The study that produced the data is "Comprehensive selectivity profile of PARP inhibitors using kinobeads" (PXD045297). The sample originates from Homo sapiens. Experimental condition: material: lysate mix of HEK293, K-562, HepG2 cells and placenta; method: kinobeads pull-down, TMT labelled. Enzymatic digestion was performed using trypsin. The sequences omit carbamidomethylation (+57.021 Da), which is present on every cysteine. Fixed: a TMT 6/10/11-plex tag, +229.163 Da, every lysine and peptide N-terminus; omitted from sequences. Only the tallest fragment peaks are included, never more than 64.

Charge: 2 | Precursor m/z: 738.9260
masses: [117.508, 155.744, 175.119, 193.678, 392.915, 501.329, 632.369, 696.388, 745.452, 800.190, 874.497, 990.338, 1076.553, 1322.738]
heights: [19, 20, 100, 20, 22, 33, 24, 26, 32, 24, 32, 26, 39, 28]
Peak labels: 175.119 is y1, 501.329 is b3, 632.369 is b4, 745.452 is b5, 874.497 is b6
Match: GITMIEMAILR (secure, 99%)
Molecular formula: C62[13C]4H118N15[15N]O17S2; Intensity explained: 49%; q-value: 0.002; Protein match: Dual specificity mitogen-activated protein kinase kinase 3 (MAP2K3, P46734); Residues: 255-265; Protein's organism: Homo sapiens